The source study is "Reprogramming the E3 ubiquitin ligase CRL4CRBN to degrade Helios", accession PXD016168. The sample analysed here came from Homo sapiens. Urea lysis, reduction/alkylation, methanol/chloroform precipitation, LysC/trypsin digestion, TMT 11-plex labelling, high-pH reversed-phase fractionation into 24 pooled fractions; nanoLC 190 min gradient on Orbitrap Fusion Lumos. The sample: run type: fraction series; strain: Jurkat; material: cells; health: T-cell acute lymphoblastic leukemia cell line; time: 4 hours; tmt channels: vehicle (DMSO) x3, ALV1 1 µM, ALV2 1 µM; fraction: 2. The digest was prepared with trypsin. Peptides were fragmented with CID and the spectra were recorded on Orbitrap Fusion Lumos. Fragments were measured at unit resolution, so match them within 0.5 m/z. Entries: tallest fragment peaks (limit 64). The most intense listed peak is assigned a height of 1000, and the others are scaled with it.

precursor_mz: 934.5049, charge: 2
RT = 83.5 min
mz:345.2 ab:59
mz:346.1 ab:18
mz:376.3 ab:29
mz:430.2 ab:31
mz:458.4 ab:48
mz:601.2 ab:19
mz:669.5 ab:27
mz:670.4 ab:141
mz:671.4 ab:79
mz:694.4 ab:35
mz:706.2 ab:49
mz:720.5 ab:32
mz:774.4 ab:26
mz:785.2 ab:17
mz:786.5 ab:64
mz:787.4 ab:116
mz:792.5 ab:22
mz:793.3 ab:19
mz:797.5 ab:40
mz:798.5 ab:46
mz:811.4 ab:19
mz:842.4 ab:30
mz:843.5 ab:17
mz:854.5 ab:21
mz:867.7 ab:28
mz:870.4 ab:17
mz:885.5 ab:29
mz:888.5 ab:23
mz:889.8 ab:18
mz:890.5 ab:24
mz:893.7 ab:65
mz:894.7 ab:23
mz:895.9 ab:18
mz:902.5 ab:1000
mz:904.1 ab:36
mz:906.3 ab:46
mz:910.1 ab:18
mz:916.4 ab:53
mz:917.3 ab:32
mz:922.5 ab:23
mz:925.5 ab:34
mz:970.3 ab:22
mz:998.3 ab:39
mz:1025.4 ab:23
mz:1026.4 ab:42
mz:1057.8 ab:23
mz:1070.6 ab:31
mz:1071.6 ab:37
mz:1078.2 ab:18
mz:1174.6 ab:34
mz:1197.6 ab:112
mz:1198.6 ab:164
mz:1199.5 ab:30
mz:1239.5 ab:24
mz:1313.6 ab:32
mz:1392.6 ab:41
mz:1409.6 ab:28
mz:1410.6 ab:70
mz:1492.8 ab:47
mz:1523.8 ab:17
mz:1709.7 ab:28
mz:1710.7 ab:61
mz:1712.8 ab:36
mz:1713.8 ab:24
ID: [+229.1629]-LTNAGM[+15.9949]LEVSAC[+57.0215]K[+229.1629]
Probability: 0.90
Next best: nothing close
PTMs: a TMT 6/10/11-plex tag on the N-terminus, oxidation on M6, carbamidomethylation on C12 and a TMT 6/10/11-plex tag on K13
Calculated mass: 1866.9949 Da
Precursor error: +0.2 ppm
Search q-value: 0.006
Protein match: AMSH-like protease (STAMBPL1, Q96FJ0)
Residues: 391-403
Precursor neutral mass: 1866.995 Da
Order taken from the database: L1-A4, G5-L7, E8-V9, S10-C12
What each peak is: y1+ = 376.3 | b5-NH3+ = 669.5 | y4+ = 694.4 | y6+ = 922.5 | p-H2O++ = 925.5 | b9+ = 1174.6 | y9+ = 1239.5 | b12+ = 1492.8